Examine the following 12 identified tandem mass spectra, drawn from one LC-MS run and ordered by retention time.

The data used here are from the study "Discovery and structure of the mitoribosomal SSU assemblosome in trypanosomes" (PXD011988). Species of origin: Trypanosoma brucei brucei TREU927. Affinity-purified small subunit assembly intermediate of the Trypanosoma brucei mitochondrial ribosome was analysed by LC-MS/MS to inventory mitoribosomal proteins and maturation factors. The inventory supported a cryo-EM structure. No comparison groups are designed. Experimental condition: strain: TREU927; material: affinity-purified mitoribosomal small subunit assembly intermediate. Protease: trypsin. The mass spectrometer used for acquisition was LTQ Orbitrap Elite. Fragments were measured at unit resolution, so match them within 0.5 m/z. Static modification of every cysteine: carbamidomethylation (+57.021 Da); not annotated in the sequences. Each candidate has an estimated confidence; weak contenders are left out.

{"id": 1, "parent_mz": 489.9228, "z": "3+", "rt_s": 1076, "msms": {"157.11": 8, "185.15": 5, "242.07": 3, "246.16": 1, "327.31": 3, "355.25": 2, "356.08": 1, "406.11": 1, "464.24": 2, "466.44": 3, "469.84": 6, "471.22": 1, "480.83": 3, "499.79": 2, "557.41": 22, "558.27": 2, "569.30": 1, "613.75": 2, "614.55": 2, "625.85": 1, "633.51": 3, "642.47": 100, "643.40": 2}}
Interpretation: ALGIDAENAHTSIR (90%)
Molecular formula: C61H102N20O22 | Protein match: cysteine desulfurase (Tb11.55.0013, Q386Y7) | Species: Trypanosoma brucei | Stretches of unproven order: A6-R14
Matched peaks: 499.79: y9^2+, 557.41: y10^2+, 613.75: y11^2+, 642.47: y12^2+, 466.44: y13^3+, 185.15: b2, 242.07: b3, 633.51: y12-H2O^2+

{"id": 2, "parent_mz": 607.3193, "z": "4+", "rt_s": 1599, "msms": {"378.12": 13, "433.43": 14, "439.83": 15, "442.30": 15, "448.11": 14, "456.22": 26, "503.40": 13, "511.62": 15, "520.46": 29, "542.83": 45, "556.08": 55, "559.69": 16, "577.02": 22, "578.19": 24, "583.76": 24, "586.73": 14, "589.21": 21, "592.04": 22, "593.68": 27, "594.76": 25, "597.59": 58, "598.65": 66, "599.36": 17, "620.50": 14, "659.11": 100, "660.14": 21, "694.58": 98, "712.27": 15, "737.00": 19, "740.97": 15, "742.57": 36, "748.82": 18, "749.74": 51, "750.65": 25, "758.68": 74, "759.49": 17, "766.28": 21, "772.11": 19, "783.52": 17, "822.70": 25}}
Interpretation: LAQHGLYQQATPIVDELHHQK (90%)
Molecular formula: C108H168N32O32 | Protein match: Pentacotripeptide-repeat region of PRORP domain-containing protein (Tb03.5L5.360, Q580V1) | Species: Trypanosoma brucei | Stretches of unproven order: L1-L6, T11-K21
Matched peaks: 659.11: y11^2+, 694.58: y12^2+, 758.68: y13^2+, 822.70: y14^2+, 620.50: b6, 783.52: b7, 456.22: b8^2+, 520.46: b9^2+, 556.08: b10^2+

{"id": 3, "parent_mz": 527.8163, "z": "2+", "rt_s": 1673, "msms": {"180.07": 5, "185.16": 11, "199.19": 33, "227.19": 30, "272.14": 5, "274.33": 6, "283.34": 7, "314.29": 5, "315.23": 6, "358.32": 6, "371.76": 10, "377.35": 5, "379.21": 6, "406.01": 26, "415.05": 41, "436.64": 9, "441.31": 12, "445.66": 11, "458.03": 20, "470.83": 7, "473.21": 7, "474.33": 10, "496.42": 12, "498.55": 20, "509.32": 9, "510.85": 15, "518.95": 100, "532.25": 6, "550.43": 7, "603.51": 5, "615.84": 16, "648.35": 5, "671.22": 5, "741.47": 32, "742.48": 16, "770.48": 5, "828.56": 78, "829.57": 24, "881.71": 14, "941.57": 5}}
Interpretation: ILSPLEVQR (85%)
Molecular formula: C47H83N13O14 | Protein match: LysM domain-containing protein (Tb05.45E22.300, Q57Z45) | Species: Trypanosoma brucei | Stretches of unproven order: P4-R9
Matched peaks: 741.47: y6, 828.56: y7, 415.05: y7^2+, 941.57: y8, 227.19: b2, 314.29: b3, 406.01: y7-H2O^2+, 199.19: a2, 496.42: a5, 518.95: precursor-H2O^2+, 742.48: y6 isotope, 829.57: y7 isotope

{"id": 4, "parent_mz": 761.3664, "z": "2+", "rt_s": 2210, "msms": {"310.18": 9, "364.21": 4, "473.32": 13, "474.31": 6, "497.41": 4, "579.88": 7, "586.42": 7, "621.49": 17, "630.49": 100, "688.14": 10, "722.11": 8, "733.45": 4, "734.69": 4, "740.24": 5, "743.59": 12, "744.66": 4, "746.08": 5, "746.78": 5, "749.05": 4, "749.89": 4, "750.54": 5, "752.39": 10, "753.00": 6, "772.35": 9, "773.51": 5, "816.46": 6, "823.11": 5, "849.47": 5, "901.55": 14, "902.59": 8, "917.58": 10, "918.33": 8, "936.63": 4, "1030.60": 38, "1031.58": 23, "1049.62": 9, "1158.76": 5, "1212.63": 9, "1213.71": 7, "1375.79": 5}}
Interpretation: FDTKEEWLYYK (99%)
Molecular formula: C74H100N14O21 | Protein match: Small ribosomal subunit protein mS41 (Tb10.26.0750, Q389L3) | Species: Trypanosoma brucei | Stretches of unproven order: none
Matched peaks: 310.18: y2, 473.32: y3, 586.42: y4, 772.35: y5, 901.55: y6, 1030.60: y7, 1158.76: y8, 579.88: y8^2+, 630.49: y9^2+, 688.14: y10^2+, 364.21: b3, 750.54: b6, 936.63: b7, 1049.62: b8, 1212.63: b9, 1375.79: b10, 733.45: b6-NH3, 621.49: b5 or y9-H2O^2+, 752.39: precursor-H2O^2+, 773.51: y5 isotope, 902.59: y6 isotope, 1213.71: b9 isotope

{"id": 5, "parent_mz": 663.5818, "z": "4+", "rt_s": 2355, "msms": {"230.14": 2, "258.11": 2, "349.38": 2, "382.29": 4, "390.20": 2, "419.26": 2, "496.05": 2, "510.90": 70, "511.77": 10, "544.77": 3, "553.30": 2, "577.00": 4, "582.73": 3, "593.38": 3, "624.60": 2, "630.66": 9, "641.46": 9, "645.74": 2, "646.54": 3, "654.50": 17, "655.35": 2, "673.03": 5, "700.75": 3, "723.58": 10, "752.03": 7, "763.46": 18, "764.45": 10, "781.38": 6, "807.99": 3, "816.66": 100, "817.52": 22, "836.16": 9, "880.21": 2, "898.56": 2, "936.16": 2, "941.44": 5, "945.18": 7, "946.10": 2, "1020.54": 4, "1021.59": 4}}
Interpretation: GGKPPNPSVHPYLTGEPCPLYGWK (90%)
Molecular formula: C123H179N31O33S | Protein match: Uncharacterized protein (Tb11.01.1600, Q383U6) | Species: Trypanosoma brucei | Stretches of unproven order: G1-L13, P17-C18, P19-L20, G22-W23
Matched peaks: 390.20: y3, 553.30: y4, 763.46: y6, 382.29: y6^2+, 1020.54: y8, 510.90: y8^2+, 654.50: y11^2+, 673.03: b13^2+, 723.58: b14^2+, 752.03: b15^2+, 816.66: b16^2+, 945.18: b18^2+, 630.66: b18^3+, 836.16: b23^3+, 419.26: b5-H2O, 764.45: y6 isotope

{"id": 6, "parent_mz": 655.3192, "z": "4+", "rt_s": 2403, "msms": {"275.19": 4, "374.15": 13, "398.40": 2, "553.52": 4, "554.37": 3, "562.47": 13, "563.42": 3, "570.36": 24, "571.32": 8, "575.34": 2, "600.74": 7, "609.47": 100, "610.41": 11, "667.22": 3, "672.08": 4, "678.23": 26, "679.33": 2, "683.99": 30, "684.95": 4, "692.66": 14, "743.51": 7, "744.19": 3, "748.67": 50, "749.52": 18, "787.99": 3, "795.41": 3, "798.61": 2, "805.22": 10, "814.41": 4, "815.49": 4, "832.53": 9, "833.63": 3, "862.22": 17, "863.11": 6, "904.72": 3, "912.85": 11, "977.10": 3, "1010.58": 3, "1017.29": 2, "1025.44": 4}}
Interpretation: CNVPVPGATNIYDPHTSWPHVEK (90%)
Molecular formula: C117H172N32O35S | Protein match: LysM domain-containing protein (Tb05.45E22.300, Q57Z45) | Species: Trypanosoma brucei | Stretches of unproven order: C1-N2, P4-V5, P6-T9, Y12-W18, P19-K23
Matched peaks: 609.47: y5, 748.67: y12^2+, 805.22: y13^2+, 862.22: y14^2+, 683.99: y18^3+, 275.19: b2, 374.15: b3, 570.36: b5, 1010.58: b10, 562.47: b11^2+, 692.66: b13-H2O^2+, 912.85: y15^2+ or b17^2+, 571.32: b5 isotope, 610.41: y5 isotope

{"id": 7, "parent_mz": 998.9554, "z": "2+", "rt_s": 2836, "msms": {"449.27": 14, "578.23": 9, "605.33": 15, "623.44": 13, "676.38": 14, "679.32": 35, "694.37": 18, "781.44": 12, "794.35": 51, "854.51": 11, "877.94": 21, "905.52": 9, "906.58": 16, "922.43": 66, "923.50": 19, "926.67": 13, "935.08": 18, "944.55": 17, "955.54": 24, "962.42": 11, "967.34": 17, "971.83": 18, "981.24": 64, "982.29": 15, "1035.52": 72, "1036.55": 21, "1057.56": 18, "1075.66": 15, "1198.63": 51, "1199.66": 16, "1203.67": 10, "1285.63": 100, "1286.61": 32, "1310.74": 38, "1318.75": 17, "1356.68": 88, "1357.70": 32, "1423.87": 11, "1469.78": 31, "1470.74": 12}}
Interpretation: GAGGPSTLASYLQDTENCR (99%)
Molecular formula: C81H129N25O32S | Protein match: RNA-editing substrate-binding complex 5 protein domain-containing protein (Tb10.389.1910, Q389F5) | Species: Trypanosoma brucei | Stretches of unproven order: G1-A2, P5-T7, N17-R19
Matched peaks: 449.27: y3, 578.23: y4, 679.32: y5, 794.35: y6, 922.43: y7, 1035.52: y8, 1198.63: y9, 1285.63: y10, 1356.68: y11, 1469.78: y12, 877.94: y15^2+, 906.58: y16^2+, 935.08: y17^2+, 962.42: b11, 1075.66: b12, 1203.67: b13, 1318.75: b14, 623.44: b8-H2O, 694.37: b9-H2O, 781.44: b10-H2O, 944.55: b11-H2O, 1057.56: b12-H2O, 923.50: y7 isotope, 1036.55: y8 isotope, 1199.66: y9 isotope, 1286.61: y10 isotope, 1357.70: y11 isotope, 1470.74: y12 isotope

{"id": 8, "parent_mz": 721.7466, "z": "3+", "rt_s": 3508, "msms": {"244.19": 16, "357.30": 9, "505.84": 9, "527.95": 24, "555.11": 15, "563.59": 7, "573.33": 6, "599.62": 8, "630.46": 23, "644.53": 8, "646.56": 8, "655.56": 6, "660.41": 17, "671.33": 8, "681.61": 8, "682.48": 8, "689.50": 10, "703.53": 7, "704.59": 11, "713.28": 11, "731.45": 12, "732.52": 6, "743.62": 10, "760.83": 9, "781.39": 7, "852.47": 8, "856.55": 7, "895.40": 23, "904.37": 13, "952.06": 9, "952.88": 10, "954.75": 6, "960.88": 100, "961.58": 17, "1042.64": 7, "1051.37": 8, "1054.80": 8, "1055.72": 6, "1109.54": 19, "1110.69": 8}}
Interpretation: LVAQGHEVGFAPLLSSSLLPK (90%)
Molecular formula: C100H163N25O28 | Protein match: SET domain-containing protein (Tb03.27F10.660, Q57WW4) | Species: Trypanosoma brucei | Stretches of unproven order: L1-F10, P12-L13, S16-L18, P20-K21
Matched peaks: 244.19: y2, 357.30: y3, 644.53: y6, 731.45: y7, 1054.80: y10, 527.95: y10^2+, 563.59: y11^2+, 1109.54: b11, 660.41: b13^2+, 760.83: b15^2+, 904.37: b18^2+, 960.88: b19^2+, 555.11: b11^2+ or y11-NH3^2+, 732.52: y7 isotope, 1055.72: y10 isotope, 1110.69: b11 isotope

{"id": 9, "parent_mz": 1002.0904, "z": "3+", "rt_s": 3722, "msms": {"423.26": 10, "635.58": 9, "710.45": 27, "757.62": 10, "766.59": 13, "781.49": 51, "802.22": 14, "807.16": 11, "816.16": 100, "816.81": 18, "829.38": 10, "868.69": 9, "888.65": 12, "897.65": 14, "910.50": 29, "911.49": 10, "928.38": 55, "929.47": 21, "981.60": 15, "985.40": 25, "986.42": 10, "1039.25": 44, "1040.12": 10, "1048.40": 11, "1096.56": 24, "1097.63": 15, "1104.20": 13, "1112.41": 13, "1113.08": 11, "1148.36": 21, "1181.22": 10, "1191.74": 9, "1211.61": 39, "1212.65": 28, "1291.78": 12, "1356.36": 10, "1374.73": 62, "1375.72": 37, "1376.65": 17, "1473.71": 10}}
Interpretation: TEGDHCEVGPGMFNVYDDAEASSLFEK (99%)
Molecular formula: C128H186N32O48S2 | Protein match: Kinteoplast poly(A) polymerase complex 1 subunit (Tb11.01.7510, Q381K1) | Species: Trypanosoma brucei | Stretches of unproven order: T1-E7, P10-N14, S23-L24, F25-K27
Matched peaks: 423.26: y3, 710.45: y6, 781.49: y7, 910.50: y8, 981.60: y9, 1096.56: y10, 1211.61: y11, 1374.73: y12, 1473.71: y13, 1039.25: y19^2+, 829.38: b7, 928.38: b8, 985.40: b9, 766.59: b14^2+, 816.16: b15^2+, 897.65: b16^2+, 1048.40: b19^2+, 1112.41: b20^2+, 1148.36: b21^2+, 1191.74: b22^2+, 1291.78: b24^2+, 888.65: b16-H2O^2+, 1356.36: b25-H2O^2+, 911.49: y8 isotope, 929.47: b8 isotope, 986.42: b9 isotope, 1097.63: y10 isotope, 1212.65: y11 isotope, 1375.72: y12 isotope

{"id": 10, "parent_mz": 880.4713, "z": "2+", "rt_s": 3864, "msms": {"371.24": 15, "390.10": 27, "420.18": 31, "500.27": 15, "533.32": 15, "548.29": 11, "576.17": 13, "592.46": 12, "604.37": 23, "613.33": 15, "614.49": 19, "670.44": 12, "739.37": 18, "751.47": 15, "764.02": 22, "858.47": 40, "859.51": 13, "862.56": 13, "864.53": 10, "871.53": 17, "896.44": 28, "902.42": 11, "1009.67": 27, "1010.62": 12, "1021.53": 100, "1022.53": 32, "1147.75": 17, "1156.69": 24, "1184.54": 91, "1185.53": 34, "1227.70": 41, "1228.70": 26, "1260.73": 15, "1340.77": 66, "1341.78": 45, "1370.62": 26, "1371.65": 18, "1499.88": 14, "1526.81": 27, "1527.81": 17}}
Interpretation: VRDELGPELFALWSK (99%)
Molecular formula: C82H126N20O23 | Protein match: Uncharacterized protein (Tb09.211.2430, Q38DR3) | Species: Trypanosoma brucei | Stretches of unproven order: V1-D3, P7-E8, S14-K15
Matched peaks: 420.18: y3, 533.32: y4, 604.37: y5, 751.47: y6, 864.53: y7, 1147.75: y10, 1260.73: y11, 371.24: b3, 500.27: b4, 613.33: b5, 670.44: b6, 896.44: b8, 1009.67: b9, 1156.69: b10, 1227.70: b11, 614.49: b11^2+, 1340.77: b12, 1526.81: b13, 764.02: b13^2+, 871.53: precursor-H2O^2+, 1010.62: b9 isotope, 1228.70: b11 isotope, 1341.78: b12 isotope, 1527.81: b13 isotope

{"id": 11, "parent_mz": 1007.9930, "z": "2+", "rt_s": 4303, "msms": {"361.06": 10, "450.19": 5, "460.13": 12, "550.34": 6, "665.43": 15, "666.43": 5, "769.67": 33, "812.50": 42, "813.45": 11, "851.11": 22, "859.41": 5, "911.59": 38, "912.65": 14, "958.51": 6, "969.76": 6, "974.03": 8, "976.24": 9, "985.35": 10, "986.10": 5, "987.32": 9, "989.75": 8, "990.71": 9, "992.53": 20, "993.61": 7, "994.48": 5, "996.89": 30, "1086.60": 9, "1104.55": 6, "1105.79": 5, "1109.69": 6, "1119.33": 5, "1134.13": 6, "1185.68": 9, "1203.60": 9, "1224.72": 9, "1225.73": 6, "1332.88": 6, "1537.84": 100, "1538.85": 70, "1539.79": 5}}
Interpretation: GAVSYPSEDVVVFDEVFR (90%)
Molecular formula: C92H135N21O30 | Protein match: Uncharacterized protein (Tb04.2L9.800, Q581S8) | Species: Trypanosoma brucei | Stretches of unproven order: G1-S4, P6-E8, E15-R18
Matched peaks: 550.34: y4, 665.43: y5, 812.50: y6, 911.59: y7, 1109.69: y9, 1224.72: y10, 1537.84: y13, 769.67: y13^2+, 851.11: y14^2+, 1104.55: b11, 1203.60: b12, 992.53: y8-H2O, 1086.60: b11-H2O, 1185.68: b12-H2O, 1332.88: b13-H2O, 450.19: a5, 666.43: y5 isotope, 813.45: y6 isotope, 912.65: y7 isotope, 1225.73: y10 isotope, 1538.85: y13 isotope

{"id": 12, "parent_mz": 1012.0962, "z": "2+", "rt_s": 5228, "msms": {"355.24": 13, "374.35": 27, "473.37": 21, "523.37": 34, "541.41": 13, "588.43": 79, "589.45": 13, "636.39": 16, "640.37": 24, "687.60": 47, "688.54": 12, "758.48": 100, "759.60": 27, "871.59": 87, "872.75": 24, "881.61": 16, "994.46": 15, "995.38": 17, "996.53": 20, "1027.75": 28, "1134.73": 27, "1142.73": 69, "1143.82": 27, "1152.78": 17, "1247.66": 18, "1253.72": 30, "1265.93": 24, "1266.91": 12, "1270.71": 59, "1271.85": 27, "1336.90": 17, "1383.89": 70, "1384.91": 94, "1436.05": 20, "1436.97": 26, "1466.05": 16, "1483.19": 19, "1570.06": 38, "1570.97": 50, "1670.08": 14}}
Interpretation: LQLVSVLQDGVLAVDVLNK (99%)
Molecular formula: C91H159N23O28 | Protein match: Uncharacterized protein (25N14.160, Q586K1) | Species: Trypanosoma brucei | Stretches of unproven order: L1-L3, G10-V11, L17-K19
Matched peaks: 374.35: y3, 473.37: y4, 588.43: y5, 687.60: y6, 758.48: y7, 871.59: y8, 1027.75: y10, 1142.73: y11, 1270.71: y12, 1383.89: y13, 1570.06: y15, 355.24: b3, 541.41: b5, 640.37: b6, 881.61: b8, 996.53: b9, 1152.78: b11, 1265.93: b12, 1336.90: b13, 1436.05: b14, 1253.72: y12-NH3, 523.37: b5-H2O, 1134.73: b11-H2O, 589.45: y5 isotope, 688.54: y6 isotope, 759.60: y7 isotope, 872.75: y8 isotope, 1143.82: y11 isotope, 1266.91: b12 isotope, 1271.85: y12 isotope